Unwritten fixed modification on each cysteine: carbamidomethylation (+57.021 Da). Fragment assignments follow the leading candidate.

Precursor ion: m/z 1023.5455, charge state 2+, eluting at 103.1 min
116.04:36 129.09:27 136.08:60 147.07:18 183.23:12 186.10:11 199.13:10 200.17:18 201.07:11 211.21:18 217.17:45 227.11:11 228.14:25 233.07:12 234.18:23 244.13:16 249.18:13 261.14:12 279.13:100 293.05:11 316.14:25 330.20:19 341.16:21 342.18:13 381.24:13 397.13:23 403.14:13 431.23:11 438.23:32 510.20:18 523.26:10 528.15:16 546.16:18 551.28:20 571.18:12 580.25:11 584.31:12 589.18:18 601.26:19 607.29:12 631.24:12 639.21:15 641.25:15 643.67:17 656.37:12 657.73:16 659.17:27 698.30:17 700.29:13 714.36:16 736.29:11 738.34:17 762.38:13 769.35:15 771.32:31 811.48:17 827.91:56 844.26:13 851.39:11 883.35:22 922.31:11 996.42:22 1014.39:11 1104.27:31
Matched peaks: y1 116.04, y2 279.13, b2 217.17, b3 316.14, b4 431.23, b5 546.16, b6 659.17, b8 844.26, b14++ 771.32, b15++ 827.91, y2-H2O 261.14, b2-H2O 199.13, b5-H2O 528.15, b6-H2O 641.25, b7-H2O 698.30, a4 403.14, a6 631.24, y5-H2O or b11++ 601.26, y6-H2O or b13++ 714.36, p-H2O++ 1014.39, imm(Y) 136.08
Best candidate: SEVDDLGKPYPLLNLIYP
How sure: 99%
Runners-up: none found
Elemental formula: C96H148N20O29
Calculated monoisotopic mass: 2045.0721 Da
Precursor mass error: +2.1 ppm
Matched intensity: 45%

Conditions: Organism(s): Salmonella phage SPN3US. Conditions of this sample: material: cells; medium: M9CA medium with glucose. Protease used: trypsin. The instrument was Orbitrap Fusion Lumos. The fragment scans are low resolution (about ±0.5 m/z).